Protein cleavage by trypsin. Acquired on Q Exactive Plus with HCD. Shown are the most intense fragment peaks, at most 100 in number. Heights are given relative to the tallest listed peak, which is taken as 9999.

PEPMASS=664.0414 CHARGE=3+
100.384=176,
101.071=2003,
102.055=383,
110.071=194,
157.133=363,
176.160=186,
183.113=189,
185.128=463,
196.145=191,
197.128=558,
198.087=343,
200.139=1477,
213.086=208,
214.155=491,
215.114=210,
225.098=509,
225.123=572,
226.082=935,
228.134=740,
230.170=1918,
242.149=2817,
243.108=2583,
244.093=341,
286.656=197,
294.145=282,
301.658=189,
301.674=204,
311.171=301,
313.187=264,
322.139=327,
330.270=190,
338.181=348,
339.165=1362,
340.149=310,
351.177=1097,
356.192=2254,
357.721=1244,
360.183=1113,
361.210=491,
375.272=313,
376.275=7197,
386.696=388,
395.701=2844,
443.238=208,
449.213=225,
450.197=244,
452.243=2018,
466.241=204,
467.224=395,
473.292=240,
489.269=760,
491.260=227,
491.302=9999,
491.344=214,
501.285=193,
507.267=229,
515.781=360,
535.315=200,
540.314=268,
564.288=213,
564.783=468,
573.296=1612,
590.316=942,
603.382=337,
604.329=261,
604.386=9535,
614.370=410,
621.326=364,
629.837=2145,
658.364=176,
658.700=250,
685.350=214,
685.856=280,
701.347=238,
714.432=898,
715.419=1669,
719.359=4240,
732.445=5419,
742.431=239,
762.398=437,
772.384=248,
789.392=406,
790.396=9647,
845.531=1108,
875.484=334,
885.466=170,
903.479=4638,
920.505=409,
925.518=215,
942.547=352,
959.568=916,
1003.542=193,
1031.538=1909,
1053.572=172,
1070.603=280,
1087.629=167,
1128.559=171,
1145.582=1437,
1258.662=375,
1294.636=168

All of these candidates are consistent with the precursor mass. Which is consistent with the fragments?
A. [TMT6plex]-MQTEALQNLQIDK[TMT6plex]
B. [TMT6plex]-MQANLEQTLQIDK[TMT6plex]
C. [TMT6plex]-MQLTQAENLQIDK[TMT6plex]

[TMT6plex]-MQTEALQNLQIDK[TMT6plex], candidate A.

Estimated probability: 0.99
Explained peaks:
m/z 101.071: imm Q
m/z 102.055: imm E
m/z 157.133: int. AL-CO
m/z 185.128: int. AL
m/z 200.139: int. NL-CO
m/z 214.155: int. LQ-CO
m/z 215.114: int. QN-CO
m/z 228.134: int. NL
m/z 230.170: tag ion
m/z 242.149: int. LQ
m/z 243.108: int. QN
m/z 313.187: int. ALQ
m/z 356.192: int. LQN
m/z 357.721: y4-H2O++
m/z 361.210: b1
m/z 376.275: y1
m/z 473.292: y2-H2O
m/z 489.269: b2
m/z 491.302: y2
m/z 501.285: y11+++
m/z 535.315: y7-H2O++
m/z 573.296: b3-NH3
m/z 590.316: b3
m/z 604.386: y3
m/z 658.364: parent-NH3+++
m/z 658.700: parent-NH3+++ 13C
m/z 701.347: b4-H2O
m/z 714.432: y4-H2O
m/z 715.419: y4-NH3
m/z 719.359: b4
m/z 732.445: y4
m/z 762.398: a5
m/z 772.384: b5-H2O
m/z 790.396: b5
m/z 845.531: y5
m/z 875.484: a6
m/z 885.466: b6-H2O
m/z 903.479: b6
m/z 942.547: y6-NH3
m/z 959.568: y6
m/z 1003.542: a7
m/z 1031.538: b7
m/z 1070.603: y7-NH3
m/z 1087.629: y7
m/z 1128.559: b8-NH3
m/z 1145.582: b8
m/z 1258.662: b9